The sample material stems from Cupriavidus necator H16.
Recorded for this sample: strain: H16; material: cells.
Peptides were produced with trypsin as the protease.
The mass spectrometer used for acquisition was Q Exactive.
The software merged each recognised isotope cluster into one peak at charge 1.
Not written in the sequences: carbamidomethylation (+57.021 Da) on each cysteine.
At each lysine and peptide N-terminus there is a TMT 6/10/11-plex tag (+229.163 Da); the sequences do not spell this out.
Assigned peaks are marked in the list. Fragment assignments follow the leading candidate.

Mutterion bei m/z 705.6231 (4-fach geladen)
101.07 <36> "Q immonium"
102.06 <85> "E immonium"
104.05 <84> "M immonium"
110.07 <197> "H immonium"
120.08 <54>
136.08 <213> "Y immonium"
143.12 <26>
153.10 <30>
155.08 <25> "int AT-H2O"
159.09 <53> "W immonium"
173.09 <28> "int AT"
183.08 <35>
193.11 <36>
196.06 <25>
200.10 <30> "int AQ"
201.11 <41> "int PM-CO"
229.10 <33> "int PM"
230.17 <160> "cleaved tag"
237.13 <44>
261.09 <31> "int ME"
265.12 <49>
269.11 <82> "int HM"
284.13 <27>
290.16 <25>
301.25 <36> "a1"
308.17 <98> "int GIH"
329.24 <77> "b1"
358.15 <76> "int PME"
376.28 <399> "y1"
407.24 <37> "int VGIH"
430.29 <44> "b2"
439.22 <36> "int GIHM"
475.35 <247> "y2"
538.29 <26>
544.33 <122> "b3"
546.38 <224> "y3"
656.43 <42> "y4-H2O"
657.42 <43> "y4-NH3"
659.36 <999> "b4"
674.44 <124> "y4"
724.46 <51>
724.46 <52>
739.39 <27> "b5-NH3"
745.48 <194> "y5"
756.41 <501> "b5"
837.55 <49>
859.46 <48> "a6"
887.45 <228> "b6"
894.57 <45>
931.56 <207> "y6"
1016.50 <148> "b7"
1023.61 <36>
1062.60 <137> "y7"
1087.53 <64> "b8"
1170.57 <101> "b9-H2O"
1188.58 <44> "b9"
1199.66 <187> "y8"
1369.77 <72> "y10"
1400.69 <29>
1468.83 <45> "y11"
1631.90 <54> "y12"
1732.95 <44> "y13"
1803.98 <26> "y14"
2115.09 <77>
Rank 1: VTNDPMEATYVGIHMWAQAVK 0.99
PTMs: only the fixed ones | Theoretical neutral mass: 2818.4552 Da | Explained intensity: 89% | Bonds covered: 19 of 20 | Observed mass: 2818.463 Da | Residues the ladder does not order: G12-I13